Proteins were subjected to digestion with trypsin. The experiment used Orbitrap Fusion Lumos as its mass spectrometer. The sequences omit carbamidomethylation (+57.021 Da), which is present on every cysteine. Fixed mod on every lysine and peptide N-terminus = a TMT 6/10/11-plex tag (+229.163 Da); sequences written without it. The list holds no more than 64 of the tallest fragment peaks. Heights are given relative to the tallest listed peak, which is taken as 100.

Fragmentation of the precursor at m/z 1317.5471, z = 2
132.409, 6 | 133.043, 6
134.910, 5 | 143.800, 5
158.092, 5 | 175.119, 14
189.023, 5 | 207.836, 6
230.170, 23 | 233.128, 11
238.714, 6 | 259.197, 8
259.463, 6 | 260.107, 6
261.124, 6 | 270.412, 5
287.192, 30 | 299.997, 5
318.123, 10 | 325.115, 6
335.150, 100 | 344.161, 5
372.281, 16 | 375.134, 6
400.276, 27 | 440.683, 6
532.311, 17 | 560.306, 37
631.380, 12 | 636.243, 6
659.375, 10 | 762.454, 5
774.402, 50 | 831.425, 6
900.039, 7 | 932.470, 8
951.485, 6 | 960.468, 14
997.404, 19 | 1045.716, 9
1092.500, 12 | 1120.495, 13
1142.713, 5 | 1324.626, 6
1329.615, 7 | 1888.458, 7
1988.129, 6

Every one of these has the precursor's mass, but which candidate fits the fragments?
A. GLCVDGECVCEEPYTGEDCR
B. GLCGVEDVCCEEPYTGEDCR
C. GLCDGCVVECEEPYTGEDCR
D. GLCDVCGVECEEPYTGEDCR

(A)
How many b and y ions does each candidate match? 12 for A, 8 for B, 7 for C and 8 for D.

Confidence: confident, 99%
Matched peaks: {"133.043": "immonium C(cam)", "158.092": "y1-NH3", "175.119": "y1", "230.170": "whole tag", "233.128": "internal-PY-CO", "259.197": "a1", "260.107": "internal-CV", "261.124": "internal-PY", "287.192": "b1", "318.123": "y2-NH3", "335.150": "y2", "372.281": "a2", "375.134": "internal-CVD", "400.276": "b2", "532.311": "a3", "560.306": "b3", "631.380": "a4", "636.243": "y5", "659.375": "b4", "774.402": "b5", "831.425": "b6", "932.470": "a7", "960.468": "b7", "997.404": "y8", "1092.500": "a8", "1120.495": "b8"}